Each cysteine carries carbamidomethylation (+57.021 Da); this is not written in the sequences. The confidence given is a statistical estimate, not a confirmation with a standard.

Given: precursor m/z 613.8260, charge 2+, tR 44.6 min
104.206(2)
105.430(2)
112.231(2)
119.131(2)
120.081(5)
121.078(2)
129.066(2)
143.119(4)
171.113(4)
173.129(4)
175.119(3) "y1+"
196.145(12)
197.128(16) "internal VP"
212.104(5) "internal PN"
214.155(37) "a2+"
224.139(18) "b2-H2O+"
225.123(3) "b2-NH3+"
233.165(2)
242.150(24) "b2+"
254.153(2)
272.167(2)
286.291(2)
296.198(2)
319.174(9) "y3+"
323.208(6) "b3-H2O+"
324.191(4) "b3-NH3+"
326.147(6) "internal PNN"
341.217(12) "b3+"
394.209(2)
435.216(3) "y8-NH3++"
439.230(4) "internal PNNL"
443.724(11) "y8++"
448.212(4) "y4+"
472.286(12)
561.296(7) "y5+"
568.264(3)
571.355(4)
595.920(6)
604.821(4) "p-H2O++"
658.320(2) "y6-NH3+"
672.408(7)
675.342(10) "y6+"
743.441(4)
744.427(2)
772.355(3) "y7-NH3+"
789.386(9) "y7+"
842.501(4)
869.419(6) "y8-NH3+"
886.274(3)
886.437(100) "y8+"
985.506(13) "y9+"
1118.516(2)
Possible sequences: {"QLVPNNLESGR": 0.99}
Modified residues: none
Molecular formula: C51H87N17O18
Calculated mass: 1225.6415 Da
Precursor mass error: -3.3 ppm
Matched intensity: 75%
Cleavages seen: 8 of 10
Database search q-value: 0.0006
Precursor neutral mass: 1225.637 Da
Cleavage: one end was not made by the enzyme
Order not shown by the fragments: Q1-L2, S9-G10

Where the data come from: Species in the dataset: Vibrio anguillarum and Elsinorevirus NO16. The study solves the cryo-EM structure of the non-tailed marine vibriophage NO16 and uses proteomics to identify the proteins in the virion. One run is the whole purified virion preparation. The other is a 60 kDa SDS-PAGE band excised to identify contaminants of the purification. Conditions of this sample: strain: NO16; material: purified virions; extract: S-Trap trypsin digestion; genome: MH730557. Enzyme: trypsin. MS instrument: Orbitrap Exploris 240 | fragmentation: HCD.